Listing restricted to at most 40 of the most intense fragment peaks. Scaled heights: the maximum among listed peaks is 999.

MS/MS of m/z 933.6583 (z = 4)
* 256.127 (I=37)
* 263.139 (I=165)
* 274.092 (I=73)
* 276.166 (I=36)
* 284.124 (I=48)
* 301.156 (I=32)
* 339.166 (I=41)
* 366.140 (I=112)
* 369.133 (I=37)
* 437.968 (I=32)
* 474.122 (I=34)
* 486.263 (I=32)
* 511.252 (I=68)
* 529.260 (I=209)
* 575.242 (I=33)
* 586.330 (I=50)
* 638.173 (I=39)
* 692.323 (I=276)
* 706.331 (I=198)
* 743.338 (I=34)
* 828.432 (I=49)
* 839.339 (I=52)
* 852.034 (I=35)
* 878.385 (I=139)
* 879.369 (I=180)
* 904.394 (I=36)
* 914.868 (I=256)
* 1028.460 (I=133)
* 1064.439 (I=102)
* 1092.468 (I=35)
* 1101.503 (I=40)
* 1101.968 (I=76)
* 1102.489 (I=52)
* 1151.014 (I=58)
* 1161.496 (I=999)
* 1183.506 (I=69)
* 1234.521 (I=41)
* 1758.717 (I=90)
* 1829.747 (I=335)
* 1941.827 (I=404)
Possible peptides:
#1 ADDKVYP[Oxidation]GEQYTYMLLATEEQSPGEGDGNC[Carbamidomethyl]VTR plus a sodium ion in place of a proton (+21.982 Da), site not determined - 30%
#2 ADDKVYPGEQYTYM[Oxidation]LLATEEQSPGEGDGNC[Carbamidomethyl]VTR and a sodium ion in place of a proton (+21.982 Da), position not fixed by the fragments - 10%
Neutral mass: 3730.604 Da
Fragment annotation under the best match: 276.166 y2, 706.331 y6, 878.385 y8, 1064.439 y10, 1161.496 y11, 914.868 y17++, 1941.827 y18, 529.260 b5, 692.323 b6, 511.252 b5-H2O, 256.127 b5-H2O++, 263.139 int. VY, 284.124 int. PGE

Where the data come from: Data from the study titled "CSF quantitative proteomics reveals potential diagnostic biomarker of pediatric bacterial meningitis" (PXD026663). The sample is from Homo sapiens. CSF 50 ul, RapigestSF denaturation, DTT reduction, IAM alkylation, overnight trypsin digestion, desalting; nanoLC (EASY-nLC 1000) Q Exactive Plus, 120 min gradient, DDA HCD. Conditions of this sample: material: cerebrospinal fluid. The protease used was trypsin. Fragments with a clear isotope pattern were recalculated as singly charged ions.